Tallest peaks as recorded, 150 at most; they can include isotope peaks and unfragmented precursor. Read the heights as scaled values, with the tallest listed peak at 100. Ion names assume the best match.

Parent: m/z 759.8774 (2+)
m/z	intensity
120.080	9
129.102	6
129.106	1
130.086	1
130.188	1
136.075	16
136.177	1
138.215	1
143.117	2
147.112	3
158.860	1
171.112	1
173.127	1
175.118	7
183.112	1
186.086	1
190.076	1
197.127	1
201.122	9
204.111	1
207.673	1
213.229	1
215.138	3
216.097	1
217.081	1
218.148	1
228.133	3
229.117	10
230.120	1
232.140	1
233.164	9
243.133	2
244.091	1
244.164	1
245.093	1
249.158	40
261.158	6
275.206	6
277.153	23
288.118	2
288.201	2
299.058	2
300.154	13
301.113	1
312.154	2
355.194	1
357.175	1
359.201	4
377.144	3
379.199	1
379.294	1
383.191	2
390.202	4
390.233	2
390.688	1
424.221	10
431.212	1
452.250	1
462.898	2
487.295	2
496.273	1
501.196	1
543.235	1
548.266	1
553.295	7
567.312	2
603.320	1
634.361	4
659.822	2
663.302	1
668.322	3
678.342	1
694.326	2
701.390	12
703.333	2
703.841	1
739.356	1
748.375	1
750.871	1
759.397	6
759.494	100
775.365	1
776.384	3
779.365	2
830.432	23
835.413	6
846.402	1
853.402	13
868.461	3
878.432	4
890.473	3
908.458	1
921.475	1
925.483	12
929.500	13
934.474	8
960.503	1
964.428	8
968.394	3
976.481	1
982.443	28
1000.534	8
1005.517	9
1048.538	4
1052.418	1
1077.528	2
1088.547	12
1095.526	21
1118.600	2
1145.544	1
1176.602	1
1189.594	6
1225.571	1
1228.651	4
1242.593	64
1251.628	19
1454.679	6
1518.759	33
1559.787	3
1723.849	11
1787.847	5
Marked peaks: 120.080 (Imm-F); 129.102 (y(1)-H2O); 130.086 (y(1)-NH3); 136.075 (Imm-Y); 147.112 (y(1)); 186.086 (int NA); 215.138 (int LE-CO); 216.097 (int EN-CO); 233.164 (int IF-CO); 243.133 (int LE); 244.091 (int EN); 249.158 (a(2)); 261.158 (int IF); 275.206 (y(2)); 277.153 (b(2)); 301.113 (int NAD); 357.175 (int LEN); 390.202 (int FLE); 390.233 (y(3)); 424.221 (b(3)); 548.266 (y(9)++); 553.295 (y(4)); 668.322 (y(5)); 678.342 (y(11)++); 739.356 (y(6)); 750.871 (precursor-H2O++); 853.402 (y(7)); 964.428 (y(8)-H2O); 982.443 (y(8)); 1095.526 (y(9)); 1225.571 (y(10)-NH3); 1242.593 (y(10))
Interpretation: YIFLENADYDKK (0.99)
Chemical formula: C71H103N15O22
Theoretical neutral mass: 1517.7402 Da
Precursor mass error: +0.0 ppm
Cleavages seen: 11 of 11
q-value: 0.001
Order not shown by the fragments: none

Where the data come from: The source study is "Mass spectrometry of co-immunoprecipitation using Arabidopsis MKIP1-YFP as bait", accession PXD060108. Source organism: Arabidopsis thaliana. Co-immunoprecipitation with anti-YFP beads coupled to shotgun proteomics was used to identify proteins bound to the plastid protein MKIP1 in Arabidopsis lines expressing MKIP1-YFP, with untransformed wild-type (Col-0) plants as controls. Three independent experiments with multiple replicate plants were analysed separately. Recorded for this sample: strain: Col-0; extract: anti-YFP co-immunoprecipitate. Protein cleavage by trypsin. Instrument | Q Exactive. The software merged each recognised isotope cluster into one peak at charge 1.